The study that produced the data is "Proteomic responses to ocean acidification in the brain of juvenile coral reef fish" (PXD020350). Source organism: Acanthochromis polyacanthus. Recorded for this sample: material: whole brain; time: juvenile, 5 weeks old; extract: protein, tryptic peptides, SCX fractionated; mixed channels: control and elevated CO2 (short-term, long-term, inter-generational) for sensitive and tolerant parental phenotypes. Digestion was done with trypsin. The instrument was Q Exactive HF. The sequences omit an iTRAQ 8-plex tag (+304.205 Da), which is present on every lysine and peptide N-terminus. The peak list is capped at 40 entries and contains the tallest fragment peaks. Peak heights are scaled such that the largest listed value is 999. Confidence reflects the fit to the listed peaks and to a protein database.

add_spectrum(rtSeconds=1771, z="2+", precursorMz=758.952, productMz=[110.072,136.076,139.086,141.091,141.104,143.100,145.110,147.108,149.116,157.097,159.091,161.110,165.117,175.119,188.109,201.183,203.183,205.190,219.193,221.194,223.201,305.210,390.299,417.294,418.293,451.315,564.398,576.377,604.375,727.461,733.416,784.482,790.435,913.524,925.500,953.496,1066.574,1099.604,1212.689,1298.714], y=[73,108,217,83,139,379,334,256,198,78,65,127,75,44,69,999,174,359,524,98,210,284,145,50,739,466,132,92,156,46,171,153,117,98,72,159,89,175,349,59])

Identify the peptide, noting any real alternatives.
LWEGYLK
Confidence in the match: firm, 99%

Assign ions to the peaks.
136.076  Imm-Y
159.091  Imm-W
305.210  cleaved tag
390.299  a1
418.293  b1
451.315  y1
564.398  y2
576.377  a2
604.375  b2
727.461  y3
733.416  b3
784.482  y4
790.435  b4
913.524  y5
925.500  a5
953.496  b5
1066.574  b6
1099.604  y6

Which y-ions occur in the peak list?
y1, y2, y3, y4, y5 and y6.

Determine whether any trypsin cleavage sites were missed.
Missed cleavages: none.

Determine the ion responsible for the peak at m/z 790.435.
The ion b4 gives the peak at m/z 790.435; it corresponds to the first 4 residues (LWEG), charge 1+.